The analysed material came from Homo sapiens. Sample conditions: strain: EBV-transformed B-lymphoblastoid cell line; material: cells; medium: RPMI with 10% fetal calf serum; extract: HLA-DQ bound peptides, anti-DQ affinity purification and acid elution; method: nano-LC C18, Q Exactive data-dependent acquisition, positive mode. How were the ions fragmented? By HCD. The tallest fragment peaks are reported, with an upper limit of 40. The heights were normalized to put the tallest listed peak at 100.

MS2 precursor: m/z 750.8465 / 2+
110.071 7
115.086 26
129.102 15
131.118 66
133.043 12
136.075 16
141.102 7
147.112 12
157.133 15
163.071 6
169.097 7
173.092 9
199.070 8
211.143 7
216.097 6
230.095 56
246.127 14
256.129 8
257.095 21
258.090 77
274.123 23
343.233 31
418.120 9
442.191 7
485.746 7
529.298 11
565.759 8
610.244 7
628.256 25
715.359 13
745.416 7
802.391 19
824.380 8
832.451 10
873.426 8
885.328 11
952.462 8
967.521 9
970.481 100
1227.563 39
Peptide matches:
* LC(+57.02)PC(+57.02)PASGEGEPVK | 0.99
Modified residues: carbamidomethylation on C2 and carbamidomethylation on C4
Theoretical neutral mass: 1499.6749 Da
Precursor mass error: +2.4 ppm
Backbone bonds with an ion: 9 of 13
Organism: Homo sapiens
Peak identities:
ion	m/z
y1-H2O	129.102
imm(C(cam))	133.043
internal PA-CO	141.102
y1	147.112
internal PA	169.097
internal ASG	216.097
internal C(+57.02)P-CO	230.095
a2	246.127
internal PAS	256.129
internal C(+57.02)P	258.090
b2	274.123
y3	343.233
internal C(+57.02)PC(+57.02)	418.120
internal PASGE	442.191
y10++	485.746
y5	529.298
y11++	565.759
b5-H2O	610.244
b5	628.256
y7	715.359
y8	802.391
y9	873.426
y10-H2O	952.462
y10	970.481
y12	1227.563